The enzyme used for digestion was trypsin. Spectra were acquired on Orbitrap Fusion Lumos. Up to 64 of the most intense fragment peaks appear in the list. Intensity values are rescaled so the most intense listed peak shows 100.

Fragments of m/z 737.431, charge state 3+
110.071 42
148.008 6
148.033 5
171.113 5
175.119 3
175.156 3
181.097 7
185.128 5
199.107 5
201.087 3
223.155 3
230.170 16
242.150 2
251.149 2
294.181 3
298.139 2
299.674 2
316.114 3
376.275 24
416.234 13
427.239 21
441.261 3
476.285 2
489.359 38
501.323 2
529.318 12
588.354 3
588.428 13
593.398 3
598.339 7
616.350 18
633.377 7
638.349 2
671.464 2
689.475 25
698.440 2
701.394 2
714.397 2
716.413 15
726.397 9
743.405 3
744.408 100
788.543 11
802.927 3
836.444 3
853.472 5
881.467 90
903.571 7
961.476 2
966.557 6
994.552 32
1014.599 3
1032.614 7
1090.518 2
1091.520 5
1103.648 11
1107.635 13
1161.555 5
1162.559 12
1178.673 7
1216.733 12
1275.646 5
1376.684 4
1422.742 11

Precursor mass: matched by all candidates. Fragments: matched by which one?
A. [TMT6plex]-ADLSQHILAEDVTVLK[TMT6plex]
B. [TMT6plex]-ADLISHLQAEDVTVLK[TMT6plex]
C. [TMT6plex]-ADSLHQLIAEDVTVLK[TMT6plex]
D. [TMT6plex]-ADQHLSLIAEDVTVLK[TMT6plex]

Choice A, [TMT6plex]-ADLSQHILAEDVTVLK[TMT6plex].

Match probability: 99%
Peak identities:
110.071	imm H
185.128	internal LA
201.087	internal AE
223.155	internal HI-CO
230.170	intact tag
251.149	internal HI
316.114	internal AED
376.275	y1
416.234	b2
489.359	y2
501.323	a3
529.318	b3
588.354	a4
588.428	y3
598.339	b4-H2O
616.350	b4
671.464	y4-H2O
689.475	y4
716.413	a5
726.397	b5-H2O
744.408	b5
788.543	y5
802.927	b13-H2O^2+
853.472	a6
881.467	b6
903.571	y6
966.557	a7
994.552	b7
1014.599	y7-H2O
1032.614	y7
1103.648	y8
1107.635	b8
1178.673	b9
1216.733	y9
1422.742	b11